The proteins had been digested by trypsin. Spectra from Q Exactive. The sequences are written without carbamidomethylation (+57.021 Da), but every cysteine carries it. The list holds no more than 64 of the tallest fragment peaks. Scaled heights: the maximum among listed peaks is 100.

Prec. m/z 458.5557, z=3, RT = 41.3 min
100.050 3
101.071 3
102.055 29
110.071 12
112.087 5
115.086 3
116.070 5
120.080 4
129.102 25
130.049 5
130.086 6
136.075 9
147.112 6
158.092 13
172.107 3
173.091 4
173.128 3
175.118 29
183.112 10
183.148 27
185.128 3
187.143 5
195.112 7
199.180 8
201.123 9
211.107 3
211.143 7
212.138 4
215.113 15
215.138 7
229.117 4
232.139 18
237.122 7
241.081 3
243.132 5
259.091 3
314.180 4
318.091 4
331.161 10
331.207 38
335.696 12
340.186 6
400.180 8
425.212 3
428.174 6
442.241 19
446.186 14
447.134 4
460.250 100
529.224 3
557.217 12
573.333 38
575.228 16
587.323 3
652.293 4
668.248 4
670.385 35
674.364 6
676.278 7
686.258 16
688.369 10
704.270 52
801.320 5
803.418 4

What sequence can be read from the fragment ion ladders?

The precursor at m/z 458.5557 with charge 3+ has a neutral mass of 1372.645 Da.

y series, read from the C-terminus, starting from water plus a proton (19.018):
y1 175.118: +156.100 = R
y2 232.139: +57.021 = G
y3 331.207: +99.068 = V
y4 460.250: +129.043 = E
y5 573.333: +113.083 = L/I
y6 670.385: +97.052 = P
Gap between the last y ion and the whole peptide (MH+): 703.27 = an unresolved gap

b ladder (N-terminus first), start = proton (1.007):
b ion 331.161: +330.154 = an unresolved gap
b ion 446.186: +115.025 = D
b ion 575.228: +129.042 = E
b ion 704.270: +129.042 = E
b ion 801.320: +97.050 = P

Putting the steps together: {330.154}DEEPLEVGR. This is not a full sequence. L = Leu or Ile.

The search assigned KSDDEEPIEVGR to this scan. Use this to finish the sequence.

330.154 Da is KSD, whose residues add up to 330.154.
Peptide mass: 1372.647 Da (calculated).

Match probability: 0.99
Interpreted peaks: 175.118 -> y1, 232.139 -> y2, 331.207 -> y3, 460.250 -> y4, 573.333 -> y5, 670.385 -> y6, 335.696 -> y6^2+, 331.161 -> b3, 446.186 -> b4, 575.228 -> b5, 704.270 -> b6, 801.320 -> b7, 158.092 -> y1-17, 215.113 -> y2-17, 314.180 -> y3-17, 442.241 -> y4-18, 428.174 -> b4-18, 557.217 -> b5-18, 686.258 -> b6-18, 676.278 -> a6, 183.148 -> int. PI-28, 201.123 -> int. EV-28, 211.107 -> int. EV-18, 211.143 -> int. PI, 215.138 -> int. IE-28, 229.117 -> int. EV, 241.081 -> int. EE-18, 243.132 -> int. IE, 259.091 -> int. EE, 318.091 -> int. SDD, 340.186 -> int. EPI, 447.134 -> int. SDDE, 102.055 -> imm. E, 112.087 -> imm. R-17